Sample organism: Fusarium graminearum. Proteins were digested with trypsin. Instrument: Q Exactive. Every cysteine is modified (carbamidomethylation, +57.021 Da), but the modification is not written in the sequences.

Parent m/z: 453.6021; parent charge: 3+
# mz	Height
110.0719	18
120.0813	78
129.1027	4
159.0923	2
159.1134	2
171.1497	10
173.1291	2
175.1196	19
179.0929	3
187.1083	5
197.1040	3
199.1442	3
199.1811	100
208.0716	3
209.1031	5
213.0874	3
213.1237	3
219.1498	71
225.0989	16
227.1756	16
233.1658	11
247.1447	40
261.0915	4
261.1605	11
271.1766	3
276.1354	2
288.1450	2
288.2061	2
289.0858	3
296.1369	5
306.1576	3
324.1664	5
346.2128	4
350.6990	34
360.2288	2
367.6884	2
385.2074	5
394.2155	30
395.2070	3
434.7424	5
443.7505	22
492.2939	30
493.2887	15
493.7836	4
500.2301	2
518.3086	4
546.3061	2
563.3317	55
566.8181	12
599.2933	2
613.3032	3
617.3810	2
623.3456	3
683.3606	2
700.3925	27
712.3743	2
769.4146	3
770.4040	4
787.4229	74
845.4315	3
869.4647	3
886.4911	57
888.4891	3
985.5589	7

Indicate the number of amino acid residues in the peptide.
12 residues long.

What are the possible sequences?
LIFVVSHAGFLR [secure]

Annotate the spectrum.
110.07 (H immonium), 120.08 (F immonium), 159.11 (internal VS-28), 171.15 (internal VV-28), 175.12 (y1), 187.11 (internal VS), 197.10 (internal SH-28), 199.14 (internal VV), 199.18 (a2), 209.10 (internal HA), 219.15 (internal FV-28), 225.10 (internal SH), 227.18 (b2), 233.17 (internal IF-28), 247.14 (internal FV), 261.16 (internal IF), 271.18 (y2-17), 276.14 (internal AGF), 288.21 (y2), 296.14 (internal SHA), 306.16 (internal VSH-18), 324.17 (internal VSH), 346.21 (internal FVV), 350.70 (y6(2+)), 360.23 (internal IFV), 385.21 (y7-18(2+)), 394.22 (y7(2+)), 395.21 (internal VSHA), 434.74 (y8-18(2+)), 443.75 (y8(2+)), 492.29 (y4), 493.29 (y9(2+)), 546.31 (y5-17), 563.33 (y5), 566.82 (y10(2+)), 683.36 (y6-17), 700.39 (y6), 769.41 (y7-18), 770.40 (y7-17), 787.42 (y7), 869.46 (y8-17), 886.49 (y8), 985.56 (y9)

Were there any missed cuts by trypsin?
No, none.

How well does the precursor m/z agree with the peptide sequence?
We calculate m/z 453.6030, so the error is -1.9 ppm.

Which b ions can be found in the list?
b2.

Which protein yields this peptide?
Phosphoglycerate mutase (MDCFG202_LOCUS108327, A0A9N8R7F2, Gibberella zeae), residues 146 to 157 (not unique: other genes encoding it, 1).